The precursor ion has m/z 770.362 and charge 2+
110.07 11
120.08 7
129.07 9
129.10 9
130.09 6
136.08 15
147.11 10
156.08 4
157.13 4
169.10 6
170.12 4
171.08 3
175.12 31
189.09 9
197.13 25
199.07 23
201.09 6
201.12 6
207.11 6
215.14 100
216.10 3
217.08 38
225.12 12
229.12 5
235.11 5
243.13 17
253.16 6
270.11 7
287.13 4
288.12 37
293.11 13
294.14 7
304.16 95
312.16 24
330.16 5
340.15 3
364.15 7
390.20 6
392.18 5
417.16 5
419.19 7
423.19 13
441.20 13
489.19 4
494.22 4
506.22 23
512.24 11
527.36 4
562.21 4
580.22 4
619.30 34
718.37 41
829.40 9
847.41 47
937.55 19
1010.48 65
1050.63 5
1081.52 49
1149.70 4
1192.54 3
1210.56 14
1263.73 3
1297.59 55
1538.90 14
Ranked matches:
1. EISEAYEVLSDER - 99%
Molecular formula: C65H102N16O27
Share of listed intensity explained: 81%
Backbone bonds with an ion: 11 of 12
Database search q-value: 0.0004
Stretches of unproven order: E1-I2
Matched peaks: 136.08 -> Y immonium, 175.12 -> y1, 189.09 -> int. SE-CO, 199.07 -> int. SE-H2O, 201.09 -> int. EA, 201.12 -> int. IS, 207.11 -> int. AY-CO, 215.14 -> a2, 217.08 -> int. SE, 225.12 -> b2-H2O, 229.12 -> int. EV, 235.11 -> int. AY, 243.13 -> b2, 270.11 -> int. SEA-H2O, 287.13 -> y2-NH3, 288.12 -> int. SEA, 293.11 -> int. YE, 304.16 -> y2, 312.16 -> b3-H2O, 330.16 -> b3, 364.15 -> int. EAY, 392.18 -> int. YEV, 419.19 -> y3, 441.20 -> b4-H2O, 489.19 -> y4-NH3, 506.22 -> y4, 512.24 -> b5-H2O, 619.30 -> y5, 718.37 -> y6, 829.40 -> y7-H2O, 847.41 -> y7, 1010.48 -> y8, 1081.52 -> y9, 1192.54 -> y10-H2O, 1210.56 -> y10, 1297.59 -> y11

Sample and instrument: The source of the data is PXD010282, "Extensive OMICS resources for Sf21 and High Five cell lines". Species listed for the study: Spodoptera frugiperda and Trichoplusia ni. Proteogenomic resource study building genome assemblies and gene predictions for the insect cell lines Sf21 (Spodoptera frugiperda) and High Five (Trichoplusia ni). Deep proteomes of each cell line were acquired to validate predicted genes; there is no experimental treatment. The sample: strain: Sf21; material: cells; extract: tryptic peptides, high pH reversed-phase prefractionated; method: MaxQuant Andromeda peak list, HCD FTMS. Enzyme used for proteolysis: trypsin. Peaks come from MaxQuant's processed lists, in which most multiply charged fragments are given as 1+.